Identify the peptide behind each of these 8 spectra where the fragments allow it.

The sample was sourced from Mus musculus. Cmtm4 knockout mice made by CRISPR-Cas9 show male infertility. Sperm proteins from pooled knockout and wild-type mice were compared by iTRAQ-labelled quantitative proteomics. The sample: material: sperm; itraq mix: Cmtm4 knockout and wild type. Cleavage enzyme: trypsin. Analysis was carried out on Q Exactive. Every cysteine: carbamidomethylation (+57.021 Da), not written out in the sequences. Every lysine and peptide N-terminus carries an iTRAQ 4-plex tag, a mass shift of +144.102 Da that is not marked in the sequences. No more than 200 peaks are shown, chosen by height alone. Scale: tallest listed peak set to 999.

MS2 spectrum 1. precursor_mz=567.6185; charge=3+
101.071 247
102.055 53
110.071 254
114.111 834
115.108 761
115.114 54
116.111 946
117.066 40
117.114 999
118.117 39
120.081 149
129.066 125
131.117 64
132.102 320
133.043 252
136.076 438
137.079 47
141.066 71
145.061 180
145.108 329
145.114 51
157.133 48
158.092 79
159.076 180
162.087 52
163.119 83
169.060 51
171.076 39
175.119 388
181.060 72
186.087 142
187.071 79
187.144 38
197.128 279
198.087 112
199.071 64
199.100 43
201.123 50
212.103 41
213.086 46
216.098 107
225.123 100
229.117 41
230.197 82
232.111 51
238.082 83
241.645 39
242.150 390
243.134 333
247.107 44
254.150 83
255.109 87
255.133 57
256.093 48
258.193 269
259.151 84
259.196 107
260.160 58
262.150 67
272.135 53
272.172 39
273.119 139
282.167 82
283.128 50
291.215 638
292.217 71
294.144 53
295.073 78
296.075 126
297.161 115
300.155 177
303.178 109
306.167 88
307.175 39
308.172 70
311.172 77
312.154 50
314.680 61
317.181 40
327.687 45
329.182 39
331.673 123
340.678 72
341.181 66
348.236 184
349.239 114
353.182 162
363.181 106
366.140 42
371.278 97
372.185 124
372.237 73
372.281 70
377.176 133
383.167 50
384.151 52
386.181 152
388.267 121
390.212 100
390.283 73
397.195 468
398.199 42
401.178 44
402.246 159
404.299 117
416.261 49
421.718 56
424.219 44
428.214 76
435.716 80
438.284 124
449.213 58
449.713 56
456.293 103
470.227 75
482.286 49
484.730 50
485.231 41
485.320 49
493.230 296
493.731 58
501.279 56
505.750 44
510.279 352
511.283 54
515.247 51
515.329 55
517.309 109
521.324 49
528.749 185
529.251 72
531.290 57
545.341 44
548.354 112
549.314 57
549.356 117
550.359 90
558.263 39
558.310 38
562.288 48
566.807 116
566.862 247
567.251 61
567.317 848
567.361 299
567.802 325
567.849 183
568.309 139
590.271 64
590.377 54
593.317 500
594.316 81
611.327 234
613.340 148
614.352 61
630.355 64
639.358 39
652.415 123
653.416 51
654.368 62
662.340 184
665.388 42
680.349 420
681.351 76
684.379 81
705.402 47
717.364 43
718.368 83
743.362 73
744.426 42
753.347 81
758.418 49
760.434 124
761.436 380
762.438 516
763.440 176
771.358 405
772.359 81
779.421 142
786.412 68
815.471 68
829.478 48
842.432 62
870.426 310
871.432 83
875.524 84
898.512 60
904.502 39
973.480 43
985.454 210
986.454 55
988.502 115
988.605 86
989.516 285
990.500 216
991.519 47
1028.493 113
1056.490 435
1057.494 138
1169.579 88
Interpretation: ASRWADPDHFAQR - 0.60; or HDLTCVNALQSGQI at M+1 - 0.10; or none of these - 0.30
Different peptides fit this precursor.
Measured neutral mass: 1699.834 Da
What each peak is (first sequence): 117.114 reporter | 116.111 reporter | 114.111 reporter | 115.108 reporter | 1056.490 y9 | 175.119 y1 | 870.426 y7 | 493.230 y8++ | 110.071 imm(H) | 101.071 imm(Q) | 985.454 y8 | 528.749 y9++ | 120.081 imm(F) | 1057.494 y9 isotope | 303.178 b2 | 871.432 y7 isotope | 435.716 y7++ | 158.092 y1-NH3 | 743.362 y12++ | 529.251 y9++ isotope | 493.731 y8++ isotope | 986.454 y8 isotope | 115.114 reporter | 118.117 reporter isotope

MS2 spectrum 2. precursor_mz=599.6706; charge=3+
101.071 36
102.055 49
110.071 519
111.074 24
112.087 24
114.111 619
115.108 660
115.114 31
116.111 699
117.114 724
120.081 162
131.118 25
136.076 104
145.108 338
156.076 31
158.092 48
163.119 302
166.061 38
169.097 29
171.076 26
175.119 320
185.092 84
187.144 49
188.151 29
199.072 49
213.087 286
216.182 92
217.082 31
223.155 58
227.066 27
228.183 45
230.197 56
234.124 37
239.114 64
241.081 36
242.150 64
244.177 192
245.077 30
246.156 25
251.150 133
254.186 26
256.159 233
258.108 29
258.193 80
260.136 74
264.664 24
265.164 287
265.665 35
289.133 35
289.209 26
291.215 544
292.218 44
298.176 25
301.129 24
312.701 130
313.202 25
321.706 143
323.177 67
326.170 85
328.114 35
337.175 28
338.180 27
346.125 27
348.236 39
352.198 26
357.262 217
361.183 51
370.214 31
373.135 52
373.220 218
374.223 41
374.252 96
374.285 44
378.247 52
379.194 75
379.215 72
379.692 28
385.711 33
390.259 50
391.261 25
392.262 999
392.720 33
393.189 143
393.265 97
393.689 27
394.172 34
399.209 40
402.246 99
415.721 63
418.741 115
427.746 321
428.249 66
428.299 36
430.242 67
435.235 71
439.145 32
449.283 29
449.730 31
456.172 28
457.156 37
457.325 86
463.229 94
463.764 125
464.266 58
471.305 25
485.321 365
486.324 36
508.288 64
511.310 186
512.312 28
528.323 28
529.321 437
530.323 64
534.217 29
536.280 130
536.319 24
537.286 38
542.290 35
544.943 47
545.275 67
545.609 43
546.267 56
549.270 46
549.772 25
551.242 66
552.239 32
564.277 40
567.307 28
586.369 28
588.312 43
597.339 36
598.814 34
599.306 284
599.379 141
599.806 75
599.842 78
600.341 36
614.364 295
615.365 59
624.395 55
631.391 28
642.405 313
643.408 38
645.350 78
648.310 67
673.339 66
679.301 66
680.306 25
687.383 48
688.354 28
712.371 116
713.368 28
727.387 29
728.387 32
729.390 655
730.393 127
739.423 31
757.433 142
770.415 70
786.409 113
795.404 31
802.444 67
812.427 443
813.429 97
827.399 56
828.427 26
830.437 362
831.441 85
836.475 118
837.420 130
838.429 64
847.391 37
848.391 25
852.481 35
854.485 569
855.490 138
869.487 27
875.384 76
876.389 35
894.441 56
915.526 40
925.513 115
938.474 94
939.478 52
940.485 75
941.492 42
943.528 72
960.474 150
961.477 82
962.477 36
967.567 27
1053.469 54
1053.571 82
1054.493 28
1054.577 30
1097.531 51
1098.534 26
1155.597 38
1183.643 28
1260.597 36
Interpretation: VLQEDTLPDLHTK - 0.99
Monoisotopic mass: 1795.9923 Da
Measured neutral mass: 1795.990 Da
Residues whose order the peaks leave open: none
What each peak is: 392.262 y2 | 117.114 reporter | 116.111 reporter | 115.108 reporter | 729.390 b5 | 114.111 reporter | 854.485 y6 | 291.215 y1 | 110.071 imm(H) | 812.427 b6-H2O | 529.321 y3 | 485.321 b3 | 830.437 b6 | 145.108 tag ion | 427.746 y6++ | 642.405 y4 | 614.364 b4 | 265.164 y3++ | 213.087 int(PD) | 256.159 y3-H2O++ | 357.262 b2 | 244.177 b1 | 511.310 y3-H2O | 321.706 y4++ | 757.433 y5 | 855.490 y6 isotope | 251.150 int(LH) | 312.701 y4-H2O++ | 730.393 b5 isotope | 836.475 y6-H2O | 925.513 b7-H2O | 418.741 y6-H2O++ | 393.265 y2 isotope | 813.429 b6-H2O isotope | 374.252 y2-H2O | 463.229 int(PDLH) | 216.182 a1 | 457.325 a3 | 326.170 int(LPD) | 831.441 b6 isotope | 185.092 int(PD-CO) | 943.528 b7 | 802.444 a6 | 428.249 y6++ isotope | 242.150 int(LQ) | 530.323 y3 isotope | 239.114 int(HT) | 615.365 b4 isotope | 223.155 int(LH-CO) | 624.395 y4-H2O | 373.135 int(QED) | 102.055 imm(E) | 199.072 int(DT-H2O) | 292.218 y1 isotope | 915.526 a7 | 564.277 int(PDLHT) | 1155.597 b9 | 643.408 y4 isotope | 486.324 b3 isotope | 597.339 b4-NH3 | 101.071 imm(Q) | 265.665 y3++ isotope | 328.114 int(EDT-H2O) | 739.423 y5-H2O | 115.114 reporter | 370.214 y5-H2O++ | 217.082 int(DT) | 245.077 int(ED) | 258.108 int(QE) | 1183.643 y9 | 512.312 y3-H2O isotope | 586.369 a4 | 967.567 y7 | 346.125 int(EDT) | 227.066 int(ED-H2O) | 352.198 int(LHT) | 313.202 y4-H2O++ isotope | 111.074 imm(H) isotope

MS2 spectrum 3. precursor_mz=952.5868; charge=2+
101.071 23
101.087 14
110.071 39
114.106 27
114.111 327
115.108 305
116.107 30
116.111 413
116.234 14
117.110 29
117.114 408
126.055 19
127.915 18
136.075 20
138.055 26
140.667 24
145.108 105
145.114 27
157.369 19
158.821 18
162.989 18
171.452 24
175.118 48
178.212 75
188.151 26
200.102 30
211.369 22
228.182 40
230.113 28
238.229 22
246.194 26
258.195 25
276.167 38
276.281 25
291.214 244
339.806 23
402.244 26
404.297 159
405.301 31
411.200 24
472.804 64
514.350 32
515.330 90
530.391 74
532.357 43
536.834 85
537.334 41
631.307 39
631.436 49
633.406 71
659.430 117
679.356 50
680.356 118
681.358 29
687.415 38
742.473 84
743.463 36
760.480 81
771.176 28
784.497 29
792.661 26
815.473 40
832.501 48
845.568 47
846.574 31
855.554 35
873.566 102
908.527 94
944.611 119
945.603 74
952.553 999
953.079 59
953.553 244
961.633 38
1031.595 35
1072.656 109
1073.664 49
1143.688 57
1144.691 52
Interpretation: LKETLAQAQTQLK - 0.90
Monoisotopic mass: 1903.1468 Da
Measured neutral mass: 1903.159 Da
Residues whose order the peaks leave open: none
What each peak is: 116.111 reporter | 117.114 reporter | 114.111 reporter | 115.108 reporter | 291.214 y1 | 404.297 y2 | 944.611 b6 | 659.430 b3 | 1072.656 b7 | 145.108 tag ion | 873.566 b5 | 515.330 y3-NH3 | 536.834 b7++ | 742.473 b4-H2O | 760.480 b4 | 530.391 b2 | 633.406 y4 | 472.804 b6++ | 1143.688 b8 | 1144.691 b8 isotope | 631.436 a3 | 1073.664 b7 isotope | 832.501 y6 | 845.568 a5 | 532.357 y3 | 537.334 b7++ isotope | 815.473 y6-NH3 | 743.463 b4-NH3 | 1031.595 y8 | 855.554 b5-H2O | 514.350 y3-H2O | 846.574 a5 isotope | 405.301 y2 isotope | 116.107 reporter | 200.102 int(AQ) | 117.110 reporter | 230.113 int(QT) | 114.106 reporter | 402.244 int(KE) | 258.195 b1 | 101.071 imm(Q)

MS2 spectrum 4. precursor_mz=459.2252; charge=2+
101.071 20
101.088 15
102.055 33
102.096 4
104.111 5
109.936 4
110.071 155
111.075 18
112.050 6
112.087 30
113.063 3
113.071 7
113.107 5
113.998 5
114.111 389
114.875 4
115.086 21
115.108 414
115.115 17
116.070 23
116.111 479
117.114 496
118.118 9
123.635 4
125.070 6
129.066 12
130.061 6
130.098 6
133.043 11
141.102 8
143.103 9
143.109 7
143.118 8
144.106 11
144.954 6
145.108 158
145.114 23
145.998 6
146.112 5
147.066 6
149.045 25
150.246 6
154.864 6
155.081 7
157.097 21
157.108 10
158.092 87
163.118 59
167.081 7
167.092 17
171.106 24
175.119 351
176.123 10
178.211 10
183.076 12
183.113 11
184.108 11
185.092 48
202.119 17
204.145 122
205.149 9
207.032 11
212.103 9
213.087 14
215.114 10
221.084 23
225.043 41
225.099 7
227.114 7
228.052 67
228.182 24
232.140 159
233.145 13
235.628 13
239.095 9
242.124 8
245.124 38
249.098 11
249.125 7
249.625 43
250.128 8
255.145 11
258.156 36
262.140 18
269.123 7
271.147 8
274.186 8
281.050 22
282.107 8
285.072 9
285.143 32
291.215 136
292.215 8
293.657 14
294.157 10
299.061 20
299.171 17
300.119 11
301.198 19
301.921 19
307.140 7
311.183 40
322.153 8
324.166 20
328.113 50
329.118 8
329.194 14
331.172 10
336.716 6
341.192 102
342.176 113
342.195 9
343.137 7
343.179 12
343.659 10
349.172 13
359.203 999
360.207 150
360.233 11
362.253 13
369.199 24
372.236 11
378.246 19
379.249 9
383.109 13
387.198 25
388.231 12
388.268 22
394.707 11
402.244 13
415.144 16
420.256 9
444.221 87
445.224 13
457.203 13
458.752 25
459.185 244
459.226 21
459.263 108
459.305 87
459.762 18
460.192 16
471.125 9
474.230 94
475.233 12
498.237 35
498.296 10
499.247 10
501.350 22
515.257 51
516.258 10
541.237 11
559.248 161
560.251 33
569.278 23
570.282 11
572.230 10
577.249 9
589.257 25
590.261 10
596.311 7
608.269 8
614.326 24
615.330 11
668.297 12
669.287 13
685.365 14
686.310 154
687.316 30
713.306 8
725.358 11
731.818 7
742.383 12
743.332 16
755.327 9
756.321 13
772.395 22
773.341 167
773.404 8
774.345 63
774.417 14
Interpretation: SPDDPSR - 0.99
Monoisotopic mass: 916.4372 Da
Measured neutral mass: 916.436 Da
Residues whose order the peaks leave open: P5-S6
What each peak is: 359.203 y3 | 117.114 reporter | 116.111 reporter | 115.108 reporter | 114.111 reporter | 175.119 y1 | 559.248 b4 | 232.140 b1 | 145.108 tag ion | 686.310 y6 | 360.207 y3 isotope | 204.145 a1 | 342.176 y3-NH3 | 341.192 y3-H2O | 474.230 y4 | 158.092 y1-NH3 | 444.221 b3 | 328.113 int(PDD) | 185.092 int(PS) | 311.183 b2-H2O | 245.124 y2-NH3 | 560.251 b4 isotope | 112.087 imm(R-NH3) | 687.316 y6 isotope | 589.257 y5 | 459.226 parent++ | 157.097 int(PS-CO) | 301.198 a2 | 115.115 reporter | 743.332 b6 | 415.144 int(DDPS) | 329.194 b2 | 213.087 int(PD) | 445.224 b3 isotope | 457.203 y4-NH3 | 233.145 b1 isotope | 669.287 y6-NH3 | 343.179 y3-NH3 isotope | 475.233 y4 isotope | 668.297 y6-H2O | 541.237 b4-H2O | 300.119 int(DPS) | 157.108 y1-H2O | 590.261 y5 isotope | 176.123 y1 isotope | 343.659 y6++ | 572.230 y5-NH3 | 118.118 reporter isotope | 205.149 a1 isotope | 342.195 y3-H2O isotope | 282.107 int(DPS-H2O) | 329.118 int(PDD) isotope | 167.081 int(PS-H2O) | 146.112 tag ion isotope

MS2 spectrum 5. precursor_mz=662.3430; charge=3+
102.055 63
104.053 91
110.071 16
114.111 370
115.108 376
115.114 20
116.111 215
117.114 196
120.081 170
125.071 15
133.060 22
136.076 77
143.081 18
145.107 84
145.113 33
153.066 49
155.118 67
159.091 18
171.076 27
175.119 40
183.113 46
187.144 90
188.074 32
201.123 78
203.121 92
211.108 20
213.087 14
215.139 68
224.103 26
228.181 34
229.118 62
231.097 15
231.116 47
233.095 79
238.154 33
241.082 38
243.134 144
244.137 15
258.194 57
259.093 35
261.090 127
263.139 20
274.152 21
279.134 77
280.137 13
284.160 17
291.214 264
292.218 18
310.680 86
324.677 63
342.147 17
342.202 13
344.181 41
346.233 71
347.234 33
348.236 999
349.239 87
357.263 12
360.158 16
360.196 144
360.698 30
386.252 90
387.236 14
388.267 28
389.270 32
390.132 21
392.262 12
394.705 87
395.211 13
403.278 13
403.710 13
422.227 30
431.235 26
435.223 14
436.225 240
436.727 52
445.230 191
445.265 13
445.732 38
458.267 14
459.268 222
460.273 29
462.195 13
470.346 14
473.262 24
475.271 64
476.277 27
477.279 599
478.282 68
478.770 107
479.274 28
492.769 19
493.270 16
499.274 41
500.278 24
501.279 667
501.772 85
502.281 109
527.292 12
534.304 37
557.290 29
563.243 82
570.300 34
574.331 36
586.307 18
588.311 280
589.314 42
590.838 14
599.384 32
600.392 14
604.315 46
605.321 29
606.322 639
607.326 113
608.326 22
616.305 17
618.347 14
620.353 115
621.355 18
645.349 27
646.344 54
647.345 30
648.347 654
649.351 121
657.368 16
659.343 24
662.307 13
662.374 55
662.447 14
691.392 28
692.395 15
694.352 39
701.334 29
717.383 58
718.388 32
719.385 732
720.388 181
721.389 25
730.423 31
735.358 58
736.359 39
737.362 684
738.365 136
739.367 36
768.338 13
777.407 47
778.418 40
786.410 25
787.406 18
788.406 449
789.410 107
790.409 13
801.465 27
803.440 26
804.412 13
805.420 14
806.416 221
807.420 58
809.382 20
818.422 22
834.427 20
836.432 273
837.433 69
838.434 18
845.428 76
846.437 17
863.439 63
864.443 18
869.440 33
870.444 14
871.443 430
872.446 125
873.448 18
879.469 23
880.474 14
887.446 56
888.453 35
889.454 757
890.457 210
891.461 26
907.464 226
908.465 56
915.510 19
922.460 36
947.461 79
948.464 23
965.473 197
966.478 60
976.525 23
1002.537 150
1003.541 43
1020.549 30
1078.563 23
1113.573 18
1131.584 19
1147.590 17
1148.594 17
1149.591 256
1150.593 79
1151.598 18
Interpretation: LQDFASTIEVMEEGK - 0.99
Monoisotopic mass: 1984.0067 Da
Measured neutral mass: 1984.007 Da
Residues whose order the peaks leave open: none
What each peak is: 348.236 y2 | 889.454 b7-H2O | 719.385 b5 | 737.362 y5 | 501.279 b3 | 648.347 b4 | 606.322 y4 | 477.279 y3 | 788.406 b6-H2O | 115.108 reporter | 114.111 reporter | 588.311 y4-H2O | 836.432 y6 | 291.214 y1 | 1149.591 b9 | 907.464 b7 | 459.268 y3-H2O | 806.416 b6 | 116.111 reporter | 890.457 b7-H2O isotope | 965.473 y7 | 117.114 reporter | 720.388 b5 isotope | 120.081 imm(F) | 1002.537 b8-H2O | 243.134 int(IE) | 738.365 y5 isotope | 261.090 int(ME) | 649.351 b4 isotope | 620.353 a4 | 607.326 y4 isotope | 502.281 b3 isotope | 789.410 b6-H2O isotope | 203.121 int(VM-CO) | 104.053 imm(M) | 187.144 int(TI-CO) | 386.252 b2 | 349.239 y2 isotope | 233.095 int(ME-CO) | 1150.593 b9 isotope | 947.461 y7-H2O | 201.123 int(EV-CO) | 837.433 y6 isotope | 478.282 y3 isotope | 215.139 int(TI) | 102.055 imm(E) | 229.118 int(EV) | 966.478 y7 isotope | 807.420 b6 isotope | 258.194 b1 | 908.465 b7 isotope | 231.116 int(VM) | 1003.541 b8-H2O isotope | 589.314 y4-H2O isotope | 344.181 int(TIE) | 778.418 a6 | 241.082 int(EE-H2O) | 739.367 y5 2nd isotope | 259.093 int(EE) | 1020.549 b8 | 460.273 y3-H2O isotope | 691.392 a5 | 891.461 b7-H2O 2nd isotope | 721.389 b5 2nd isotope | 1078.563 y8 | 879.469 a7 | 948.464 y7-H2O isotope | 818.422 y6-H2O | 608.326 y4 2nd isotope | 390.132 int(MEE) | 211.108 int(EV-H2O) | 115.114 reporter | 1131.584 b9-H2O | 1151.598 b9 2nd isotope | 621.355 a4 isotope | 838.434 y6 2nd isotope | 292.218 y1 isotope | 342.147 int(EVM-H2O) | 360.158 int(EVM) | 692.395 a5 isotope | 244.137 int(IE) isotope | 231.097 int(EE-CO) | 880.474 a7 isotope | 462.195 int(QDFA) | 790.409 b6-H2O 2nd isotope | 342.202 int(IEV)

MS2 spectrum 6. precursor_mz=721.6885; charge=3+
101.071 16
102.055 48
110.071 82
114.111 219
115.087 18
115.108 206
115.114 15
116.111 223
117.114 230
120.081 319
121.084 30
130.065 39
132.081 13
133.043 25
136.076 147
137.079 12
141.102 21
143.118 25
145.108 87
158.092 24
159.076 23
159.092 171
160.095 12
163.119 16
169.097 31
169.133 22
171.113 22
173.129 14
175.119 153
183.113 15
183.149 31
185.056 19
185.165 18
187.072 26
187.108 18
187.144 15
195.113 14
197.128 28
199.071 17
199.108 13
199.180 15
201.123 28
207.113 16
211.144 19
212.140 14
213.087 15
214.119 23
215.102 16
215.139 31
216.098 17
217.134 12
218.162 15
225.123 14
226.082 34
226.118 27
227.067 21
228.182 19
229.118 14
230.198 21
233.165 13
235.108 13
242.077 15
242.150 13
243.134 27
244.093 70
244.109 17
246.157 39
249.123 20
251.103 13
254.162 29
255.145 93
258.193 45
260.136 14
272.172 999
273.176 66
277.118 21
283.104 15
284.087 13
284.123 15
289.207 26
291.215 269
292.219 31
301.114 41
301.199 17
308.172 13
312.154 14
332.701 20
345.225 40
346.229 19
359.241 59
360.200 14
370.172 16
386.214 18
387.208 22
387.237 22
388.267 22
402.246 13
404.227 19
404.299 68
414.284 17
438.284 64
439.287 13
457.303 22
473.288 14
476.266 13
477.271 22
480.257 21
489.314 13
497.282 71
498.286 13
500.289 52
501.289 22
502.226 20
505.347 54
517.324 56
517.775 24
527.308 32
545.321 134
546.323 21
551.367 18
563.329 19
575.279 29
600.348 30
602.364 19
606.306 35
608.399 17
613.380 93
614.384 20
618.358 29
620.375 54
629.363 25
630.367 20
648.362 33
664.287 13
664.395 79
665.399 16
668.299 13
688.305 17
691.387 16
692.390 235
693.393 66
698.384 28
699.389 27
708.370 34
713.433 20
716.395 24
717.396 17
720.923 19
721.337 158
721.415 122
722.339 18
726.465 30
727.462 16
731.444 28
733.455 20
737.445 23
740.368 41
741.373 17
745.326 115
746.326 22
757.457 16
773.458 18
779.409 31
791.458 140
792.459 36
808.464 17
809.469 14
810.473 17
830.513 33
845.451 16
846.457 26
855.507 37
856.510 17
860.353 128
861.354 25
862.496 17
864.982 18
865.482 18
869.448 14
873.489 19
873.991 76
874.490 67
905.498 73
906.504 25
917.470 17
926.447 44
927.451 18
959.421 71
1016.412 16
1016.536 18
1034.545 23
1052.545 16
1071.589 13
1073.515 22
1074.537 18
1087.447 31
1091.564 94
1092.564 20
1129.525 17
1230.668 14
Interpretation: LTWFVNEGLVDGWDDPR - 0.99
Monoisotopic mass: 2162.0555 Da
Measured neutral mass: 2162.044 Da
Residues whose order the peaks leave open: none
What each peak is: 272.172 y2 | 120.081 imm(F) | 692.390 b4 | 117.114 reporter | 116.111 reporter | 114.111 reporter | 115.108 reporter | 159.092 imm(W) | 175.119 y1 | 791.458 b5 | 545.321 b3 | 860.353 y7 | 745.326 y6 | 1091.564 b8 | 255.145 y2-NH3 | 145.108 tag ion | 664.395 a4 | 905.498 b6 | 959.421 y8 | 244.093 int(NE) | 693.393 b4 isotope | 273.176 y2 isotope | 359.241 b2 | 517.324 a3 | 102.055 imm(E) | 258.193 b1 | 301.114 int(NEG) | 792.459 b5 isotope | 226.082 int(NE-H2O) | 527.308 b3-H2O | 121.084 imm(F) isotope | 254.162 y2-H2O | 187.072 int(EG) | 906.504 b6 isotope | 143.118 int(GL-CO) | 861.354 y7 isotope | 158.092 y1-NH3 | 1034.545 b7 | 159.076 int(EG-CO) | 214.119 int(VN) | 746.326 y6 isotope | 171.113 int(GL) | 546.323 b3 isotope | 230.198 a1 | 502.226 y4 | 1092.564 b8 isotope | 1074.537 b8-NH3 | 1016.536 b7-H2O | 187.108 int(VD-CO) | 1129.525 y10 | 688.305 y5 | 244.109 int(GW) | 216.098 int(NE-CO) | 665.399 a4 isotope | 370.172 y3-NH3 | 215.102 int(VD) | 213.087 int(DP) | 115.114 reporter | 283.104 int(NEG-H2O) | 160.095 imm(W) isotope

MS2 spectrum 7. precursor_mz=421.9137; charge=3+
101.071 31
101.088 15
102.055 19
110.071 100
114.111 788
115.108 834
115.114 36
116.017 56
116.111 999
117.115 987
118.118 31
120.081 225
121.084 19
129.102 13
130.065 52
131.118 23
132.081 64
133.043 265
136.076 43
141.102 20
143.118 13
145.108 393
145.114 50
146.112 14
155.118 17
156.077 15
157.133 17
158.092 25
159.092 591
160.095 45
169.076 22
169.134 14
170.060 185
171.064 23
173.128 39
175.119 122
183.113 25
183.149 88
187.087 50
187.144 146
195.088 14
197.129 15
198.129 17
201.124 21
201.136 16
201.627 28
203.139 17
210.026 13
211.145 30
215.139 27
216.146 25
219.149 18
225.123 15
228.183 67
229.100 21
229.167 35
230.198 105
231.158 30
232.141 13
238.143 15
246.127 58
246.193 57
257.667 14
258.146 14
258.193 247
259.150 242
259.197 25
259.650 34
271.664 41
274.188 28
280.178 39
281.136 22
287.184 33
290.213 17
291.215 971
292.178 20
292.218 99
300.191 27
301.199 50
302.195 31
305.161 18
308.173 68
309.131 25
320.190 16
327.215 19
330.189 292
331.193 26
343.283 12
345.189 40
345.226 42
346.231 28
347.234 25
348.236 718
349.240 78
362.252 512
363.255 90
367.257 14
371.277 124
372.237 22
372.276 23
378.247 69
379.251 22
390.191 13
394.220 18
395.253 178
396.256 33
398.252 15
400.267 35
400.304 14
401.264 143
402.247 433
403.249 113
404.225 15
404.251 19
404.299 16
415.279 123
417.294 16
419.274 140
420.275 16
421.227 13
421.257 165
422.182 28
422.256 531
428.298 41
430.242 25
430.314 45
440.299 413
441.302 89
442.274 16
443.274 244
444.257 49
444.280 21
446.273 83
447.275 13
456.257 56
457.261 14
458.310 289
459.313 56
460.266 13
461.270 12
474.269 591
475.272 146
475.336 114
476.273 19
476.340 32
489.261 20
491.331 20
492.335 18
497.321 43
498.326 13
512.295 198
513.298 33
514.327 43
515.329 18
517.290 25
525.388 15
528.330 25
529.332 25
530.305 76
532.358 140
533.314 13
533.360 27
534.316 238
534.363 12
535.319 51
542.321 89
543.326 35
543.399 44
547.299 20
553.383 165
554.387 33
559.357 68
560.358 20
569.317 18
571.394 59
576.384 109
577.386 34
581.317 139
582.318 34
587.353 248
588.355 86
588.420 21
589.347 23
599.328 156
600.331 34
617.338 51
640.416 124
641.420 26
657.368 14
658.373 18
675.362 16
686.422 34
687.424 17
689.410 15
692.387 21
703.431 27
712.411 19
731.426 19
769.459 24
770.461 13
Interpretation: NALSSLWGK - 0.99
Monoisotopic mass: 1262.7227 Da
Measured neutral mass: 1262.719 Da
Residues whose order the peaks leave open: none
What each peak is: 116.111 reporter | 117.115 reporter | 291.215 y1 | 115.108 reporter | 114.111 reporter | 348.236 y2 | 159.092 imm(W) | 145.108 tag ion | 330.189 b2 | 443.274 b3 | 259.150 b1 | 534.316 y3 | 512.295 b4-H2O | 599.328 b5-H2O | 415.279 a3 | 292.218 y1 isotope | 349.240 y2 isotope | 530.305 b4 | 535.319 y3 isotope | 617.338 b5 | 160.095 imm(W) isotope | 115.114 reporter | 600.331 b5-H2O isotope | 513.298 b4-H2O isotope | 302.195 a2 | 118.118 reporter isotope | 231.158 a1 | 274.188 y1-NH3 | 331.193 b2 isotope | 517.290 y3-NH3 | 589.347 a5 | 444.280 b3 isotope | 712.411 b6-H2O | 146.112 tag ion isotope

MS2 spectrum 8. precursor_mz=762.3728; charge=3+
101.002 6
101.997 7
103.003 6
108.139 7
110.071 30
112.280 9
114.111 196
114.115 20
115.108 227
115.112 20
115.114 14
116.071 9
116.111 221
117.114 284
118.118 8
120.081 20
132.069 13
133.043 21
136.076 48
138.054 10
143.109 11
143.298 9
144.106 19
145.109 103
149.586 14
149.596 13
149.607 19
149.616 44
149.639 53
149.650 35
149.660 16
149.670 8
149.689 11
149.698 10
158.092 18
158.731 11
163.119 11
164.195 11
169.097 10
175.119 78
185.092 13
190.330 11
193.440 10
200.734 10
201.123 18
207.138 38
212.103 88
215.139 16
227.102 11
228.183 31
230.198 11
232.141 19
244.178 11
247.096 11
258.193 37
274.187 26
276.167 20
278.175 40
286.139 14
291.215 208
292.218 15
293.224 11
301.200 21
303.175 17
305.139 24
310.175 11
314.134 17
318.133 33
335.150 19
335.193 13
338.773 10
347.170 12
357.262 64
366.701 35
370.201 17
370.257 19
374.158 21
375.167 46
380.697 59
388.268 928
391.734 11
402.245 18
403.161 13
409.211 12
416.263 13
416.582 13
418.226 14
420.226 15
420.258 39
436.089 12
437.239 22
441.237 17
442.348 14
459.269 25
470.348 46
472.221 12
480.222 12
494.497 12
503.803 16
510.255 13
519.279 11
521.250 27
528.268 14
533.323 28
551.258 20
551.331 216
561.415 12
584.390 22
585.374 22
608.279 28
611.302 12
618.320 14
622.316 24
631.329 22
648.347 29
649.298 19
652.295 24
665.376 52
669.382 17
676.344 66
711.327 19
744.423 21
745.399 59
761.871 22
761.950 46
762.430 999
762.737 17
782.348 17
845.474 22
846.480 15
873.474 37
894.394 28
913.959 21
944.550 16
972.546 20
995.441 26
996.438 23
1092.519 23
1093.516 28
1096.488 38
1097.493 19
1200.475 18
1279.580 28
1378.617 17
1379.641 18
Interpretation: REAVCIVLSDDTCSDEK - 0.90
Monoisotopic mass: 2284.0919 Da
Measured neutral mass: 2284.097 Da
Residues whose order the peaks leave open: R1-C5, S9-T12, S14-D15
What each peak is: 117.114 reporter | 115.108 reporter | 116.111 reporter | 291.215 y1 | 114.111 reporter | 145.109 tag ion | 380.697 b5++ | 420.258 y2 | 873.474 b6 | 274.187 y1-NH3 | 622.316 y4 | 437.239 b6++ | 845.474 a6 | 133.043 imm(C(cam)) | 972.546 b7 | 114.115 reporter | 115.112 reporter | 402.245 y2-H2O | 1200.475 y9 | 782.348 y5 | 944.550 a7 | 292.218 y1 isotope | 846.480 a6 isotope | 115.114 reporter | 118.118 reporter isotope